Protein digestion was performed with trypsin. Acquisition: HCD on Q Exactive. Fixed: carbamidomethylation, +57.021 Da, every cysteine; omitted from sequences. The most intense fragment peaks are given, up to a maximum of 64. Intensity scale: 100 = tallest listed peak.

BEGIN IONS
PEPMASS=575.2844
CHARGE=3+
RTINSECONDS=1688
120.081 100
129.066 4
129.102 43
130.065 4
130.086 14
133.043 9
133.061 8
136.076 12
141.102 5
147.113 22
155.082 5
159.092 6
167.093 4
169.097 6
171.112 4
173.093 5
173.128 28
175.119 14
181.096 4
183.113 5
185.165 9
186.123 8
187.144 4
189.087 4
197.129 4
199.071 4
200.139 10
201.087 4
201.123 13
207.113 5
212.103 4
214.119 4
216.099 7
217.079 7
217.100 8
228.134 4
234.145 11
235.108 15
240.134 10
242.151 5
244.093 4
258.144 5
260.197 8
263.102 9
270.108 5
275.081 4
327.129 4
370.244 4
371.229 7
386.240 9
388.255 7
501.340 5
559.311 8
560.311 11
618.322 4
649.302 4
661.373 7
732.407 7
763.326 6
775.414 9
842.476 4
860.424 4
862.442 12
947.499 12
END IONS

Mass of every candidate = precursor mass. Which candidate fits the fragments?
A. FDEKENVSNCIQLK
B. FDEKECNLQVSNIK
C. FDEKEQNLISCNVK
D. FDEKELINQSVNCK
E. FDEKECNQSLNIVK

A. Matched b and y ion counts: 9 for A, 3 for B, 3 for C, 2 for D and 2 for E.

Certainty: 0.99
Fragment matches:
120.081: Imm-F
129.102: y1-H2O
130.086: y1-NH3
133.043: Imm-C(cam)
147.113: y1
235.108: a2
260.197: y2
263.102: b2
370.244: y3-H2O
371.229: y3-NH3
388.255: y3
501.340: y4
661.373: y5
763.326: b6
775.414: y6
862.442: y7